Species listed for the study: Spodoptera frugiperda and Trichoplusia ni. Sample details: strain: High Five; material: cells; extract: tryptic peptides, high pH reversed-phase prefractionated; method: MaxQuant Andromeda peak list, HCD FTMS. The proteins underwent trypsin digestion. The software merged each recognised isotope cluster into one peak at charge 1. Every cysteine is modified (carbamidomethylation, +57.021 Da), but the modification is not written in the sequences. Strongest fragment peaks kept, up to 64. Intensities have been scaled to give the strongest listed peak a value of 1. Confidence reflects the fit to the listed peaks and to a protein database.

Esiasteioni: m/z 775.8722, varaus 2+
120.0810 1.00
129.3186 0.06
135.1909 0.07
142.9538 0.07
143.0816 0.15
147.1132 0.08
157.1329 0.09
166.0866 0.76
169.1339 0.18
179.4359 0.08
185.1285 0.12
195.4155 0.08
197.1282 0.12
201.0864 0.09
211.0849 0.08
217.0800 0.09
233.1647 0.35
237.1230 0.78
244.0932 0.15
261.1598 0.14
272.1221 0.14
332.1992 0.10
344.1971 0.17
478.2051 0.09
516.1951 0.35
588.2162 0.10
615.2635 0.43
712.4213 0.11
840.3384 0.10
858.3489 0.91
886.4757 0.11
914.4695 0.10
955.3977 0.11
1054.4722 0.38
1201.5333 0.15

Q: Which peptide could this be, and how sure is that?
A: {"AAEEDVDQPVFIAF": "99%"}

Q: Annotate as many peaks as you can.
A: 120.0810 (imm F), 858.3489 (b8), 237.1230 (y2), 166.0866 (y1), 615.2635 (b6), 1054.4722 (b10), 516.1951 (b5), 233.1647 (int. FI-CO), 169.1339 (int. PV-CO), 344.1971 (int. PVF), 244.0932 (int. DQ), 1201.5333 (b11), 143.0816 (b2), 272.1221 (b3), 261.1598 (int. FI), 185.1285 (int. IA), 197.1282 (int. PV), 955.3977 (b9), 840.3384 (b8-H2O), 332.1992 (y3-H2O), 201.0864 (int. AE), 157.1329 (int. IA-CO)

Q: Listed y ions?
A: y1 and y2.

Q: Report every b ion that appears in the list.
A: b2, b3, b5, b6, b8, b9, b10 and b11.